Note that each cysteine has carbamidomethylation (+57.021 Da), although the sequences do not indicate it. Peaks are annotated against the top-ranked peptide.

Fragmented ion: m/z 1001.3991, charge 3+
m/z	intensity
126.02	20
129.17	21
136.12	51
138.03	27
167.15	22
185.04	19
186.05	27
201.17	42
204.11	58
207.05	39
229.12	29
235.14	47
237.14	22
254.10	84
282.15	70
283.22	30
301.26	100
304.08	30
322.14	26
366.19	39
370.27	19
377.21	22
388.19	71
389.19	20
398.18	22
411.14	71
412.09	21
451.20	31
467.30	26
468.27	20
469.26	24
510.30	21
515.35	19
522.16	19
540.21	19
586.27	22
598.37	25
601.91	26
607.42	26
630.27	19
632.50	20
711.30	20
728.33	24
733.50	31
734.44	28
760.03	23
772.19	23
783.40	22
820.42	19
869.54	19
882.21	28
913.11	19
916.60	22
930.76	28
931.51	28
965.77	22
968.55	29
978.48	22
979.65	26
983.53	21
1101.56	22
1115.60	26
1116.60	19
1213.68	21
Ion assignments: 129.17 -> y1-H2O, 136.12 -> imm Y, 186.05 -> y2-H2O or y4-H3PO4 2+, 204.11 -> y2, 207.05 -> a2, 235.14 -> b2, 301.26 -> y3, 304.08 -> b3-H2O, 322.14 -> b3, 370.27 -> y4-H3PO4, 467.30 -> b4-H2O, 515.35 -> y9 2+, 607.42 -> y11 2+, 931.51 -> y9-H3PO4 or y17 2+, 978.48 -> b18-H2O 2+, 1101.56 -> y21-H3PO4 2+, 1115.60 -> y11-H3PO4, 1213.68 -> y11
Top candidate: AYSYFASSS(+79.97)PPLSPSS(+79.97)PSESPTFS(+79.97)PGK
Est. probability: 0.30
Runners-up: AYSYFASSSPPLS(+79.97)PSS(+79.97)PSESPTFS(+79.97)PGK, probability 0.15; AYS(+79.97)YFASSSPPLSPSS(+79.97)PS(+79.97)ESPTFSPGK, probability 0.15; AYSYFAS(+79.97)SSPPLSPSS(+79.97)PSESPTFS(+79.97)PGK, probability 0.10
Positional isomers that this scan does not fully resolve.
Observed mass: 3001.175 Da

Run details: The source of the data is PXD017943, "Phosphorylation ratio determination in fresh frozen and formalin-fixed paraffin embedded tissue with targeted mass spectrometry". Taxonomy: Homo sapiens. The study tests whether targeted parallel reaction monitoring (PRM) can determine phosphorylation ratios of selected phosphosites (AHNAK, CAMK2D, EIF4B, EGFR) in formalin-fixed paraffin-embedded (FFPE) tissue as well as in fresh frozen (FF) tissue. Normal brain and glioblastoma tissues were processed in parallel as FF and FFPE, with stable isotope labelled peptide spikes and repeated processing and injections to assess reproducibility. Recorded for this sample: material: fresh frozen brain tissue; clinical group: normal brain. Instrument of acquisition: Orbitrap Fusion Lumos. Fragments were measured at unit resolution, so match them within 0.5 m/z.